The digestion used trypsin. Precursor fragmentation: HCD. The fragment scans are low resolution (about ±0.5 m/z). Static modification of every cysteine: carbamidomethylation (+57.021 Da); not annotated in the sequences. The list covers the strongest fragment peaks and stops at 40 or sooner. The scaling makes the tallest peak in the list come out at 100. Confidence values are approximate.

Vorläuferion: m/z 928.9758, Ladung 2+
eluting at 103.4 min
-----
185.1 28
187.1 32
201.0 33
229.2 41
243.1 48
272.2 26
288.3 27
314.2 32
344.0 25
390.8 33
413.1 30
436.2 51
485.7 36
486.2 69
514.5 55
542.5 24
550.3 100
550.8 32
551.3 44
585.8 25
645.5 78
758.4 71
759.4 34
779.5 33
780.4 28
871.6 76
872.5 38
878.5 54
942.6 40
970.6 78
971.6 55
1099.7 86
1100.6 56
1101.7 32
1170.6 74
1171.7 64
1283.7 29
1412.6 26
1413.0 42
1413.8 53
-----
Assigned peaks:
- 272.2: b2 +DR
- 970.6: b9
- 1170.6: b11 +EA
- 585.8: b11++
- 1283.7: b12 +L
- 1412.6: b13 +E
- 758.4: b7 or y7
- 871.6: b8 or y16++
- 1099.7: y10 or b10
- 971.6: b9 M+1
- 1171.7: b11 M+1
Sequence: DRPSAACIVEALEVDVL (0.98)
Elemental formula: C79H133N21O28S